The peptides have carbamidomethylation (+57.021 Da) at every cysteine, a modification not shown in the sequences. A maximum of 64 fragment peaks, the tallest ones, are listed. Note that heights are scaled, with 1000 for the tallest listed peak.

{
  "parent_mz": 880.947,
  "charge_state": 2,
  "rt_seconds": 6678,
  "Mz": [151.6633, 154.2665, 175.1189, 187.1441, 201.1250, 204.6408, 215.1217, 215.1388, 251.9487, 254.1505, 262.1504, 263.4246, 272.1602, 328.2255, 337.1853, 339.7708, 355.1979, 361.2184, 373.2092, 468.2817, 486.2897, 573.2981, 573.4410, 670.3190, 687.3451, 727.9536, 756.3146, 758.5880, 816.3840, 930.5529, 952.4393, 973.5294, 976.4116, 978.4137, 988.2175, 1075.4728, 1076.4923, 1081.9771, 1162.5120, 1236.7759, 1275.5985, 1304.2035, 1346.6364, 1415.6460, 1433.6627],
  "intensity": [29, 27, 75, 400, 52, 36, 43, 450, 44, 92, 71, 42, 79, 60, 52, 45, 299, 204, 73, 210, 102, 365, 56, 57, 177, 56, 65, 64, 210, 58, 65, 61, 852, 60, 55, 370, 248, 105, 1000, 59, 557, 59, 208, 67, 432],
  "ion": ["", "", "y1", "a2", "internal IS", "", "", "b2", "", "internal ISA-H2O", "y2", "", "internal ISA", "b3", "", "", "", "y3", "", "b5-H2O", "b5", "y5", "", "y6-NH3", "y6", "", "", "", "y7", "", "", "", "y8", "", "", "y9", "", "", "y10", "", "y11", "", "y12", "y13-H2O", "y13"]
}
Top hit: TLISALSVCENPDVSR (prob. 99%)
Theoretical neutral mass: 1759.8774 Da
Matched intensity: 78%
From protein: tRNA methyltransferase (B9G79_10320, A0A1Z3N8Y1)
Neutral mass: 1759.879 Da
Residues the ladder does not order: T1-L2, P12-D13

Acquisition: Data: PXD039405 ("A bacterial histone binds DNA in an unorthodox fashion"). Sample details: organism: Bdellovibrio bacteriovorus; material: cells; extract: whole cell extract; method: Q Exactive, HCD, 120 min gradient. Protease used: trypsin. Fragmentation was carried out by HCD.